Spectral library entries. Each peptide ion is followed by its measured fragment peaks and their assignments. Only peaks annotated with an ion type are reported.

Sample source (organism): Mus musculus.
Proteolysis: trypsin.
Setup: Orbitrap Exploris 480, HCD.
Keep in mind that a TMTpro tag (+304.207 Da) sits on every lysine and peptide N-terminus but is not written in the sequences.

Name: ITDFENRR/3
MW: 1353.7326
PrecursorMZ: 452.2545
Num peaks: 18
120.081 90 imm. F
175.120 62 y1
223.136 47 y3^2
305.216 11 intact tag
361.193 100 y5^2
390.306 9 a1
418.301 33 b1
428.239 29 y3-17
445.266 7 y3
501.338 7 b2-18
519.349 7 b2
557.282 33 y4-17
634.377 53 b3
704.351 32 y5-17
721.378 15 y5
819.379 17 y6-17
920.427 48 y7-17
937.454 13 y7
Conf.: firm

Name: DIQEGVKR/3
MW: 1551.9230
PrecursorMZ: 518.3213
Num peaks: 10
175.120 100 y1
305.216 46 intact tag
382.262 35 y4^2
420.244 65 b1
533.329 28 b2
567.356 58 y7^2
590.401 18 y2-17
633.392 20 a3
661.388 32 b3
847.456 19 b5
Conf.: good